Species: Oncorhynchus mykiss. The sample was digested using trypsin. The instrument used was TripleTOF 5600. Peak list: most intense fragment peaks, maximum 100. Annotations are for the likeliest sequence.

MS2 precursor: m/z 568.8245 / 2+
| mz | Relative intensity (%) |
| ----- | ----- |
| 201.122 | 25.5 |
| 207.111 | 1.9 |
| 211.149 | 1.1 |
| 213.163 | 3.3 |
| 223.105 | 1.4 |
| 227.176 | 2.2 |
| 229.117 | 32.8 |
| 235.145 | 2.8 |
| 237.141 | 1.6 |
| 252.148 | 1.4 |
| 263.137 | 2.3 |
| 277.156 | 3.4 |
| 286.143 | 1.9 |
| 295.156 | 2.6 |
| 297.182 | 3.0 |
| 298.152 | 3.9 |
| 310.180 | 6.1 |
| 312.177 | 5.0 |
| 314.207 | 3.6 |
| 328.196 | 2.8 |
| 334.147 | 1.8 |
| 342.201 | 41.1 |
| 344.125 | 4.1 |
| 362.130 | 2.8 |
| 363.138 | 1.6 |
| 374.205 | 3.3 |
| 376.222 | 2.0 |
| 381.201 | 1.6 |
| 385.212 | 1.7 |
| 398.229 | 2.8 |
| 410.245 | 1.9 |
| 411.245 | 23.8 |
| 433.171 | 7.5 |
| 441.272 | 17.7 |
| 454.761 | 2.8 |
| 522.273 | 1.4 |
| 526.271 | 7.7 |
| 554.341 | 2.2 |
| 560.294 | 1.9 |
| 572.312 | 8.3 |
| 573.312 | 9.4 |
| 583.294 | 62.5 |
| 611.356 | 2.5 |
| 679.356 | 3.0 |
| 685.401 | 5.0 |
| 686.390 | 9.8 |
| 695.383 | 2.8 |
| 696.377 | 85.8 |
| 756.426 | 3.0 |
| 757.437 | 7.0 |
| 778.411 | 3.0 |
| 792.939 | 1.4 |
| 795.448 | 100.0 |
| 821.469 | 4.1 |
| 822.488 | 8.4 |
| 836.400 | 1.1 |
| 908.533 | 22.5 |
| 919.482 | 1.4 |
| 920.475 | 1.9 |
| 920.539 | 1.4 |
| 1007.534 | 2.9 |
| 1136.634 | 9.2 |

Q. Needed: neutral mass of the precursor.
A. It is 1135.634 Da, since (m/z − 1.00728) × 2 gives that value.

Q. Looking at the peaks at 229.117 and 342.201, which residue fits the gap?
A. Peak-to-peak difference 113.084; matches leucine or isoleucine (L/I), residue mass 113.084.

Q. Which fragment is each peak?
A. a2+ (201.12), int(LI) (227.18), b2+ (229.12), y2-NH3+ (295.16), y2+ (312.18), a3+ (314.21), b3+ (342.20), y7++ (398.23), y3+ (411.25), b4+ (441.27), y8++ (454.76), y4+ (526.27), y5+ (583.29), y6-NH3+ (679.36), y6+ (696.38), y7-NH3+ (778.41), y7+ (795.45), y8+ (908.53), precursor+ (1136.63)

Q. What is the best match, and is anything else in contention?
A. DLIVLGDVHR
Posterior probability: 0.99
Competing matches: none

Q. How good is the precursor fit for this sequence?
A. By calculation the m/z is 568.8248, which means an error of -0.4 ppm.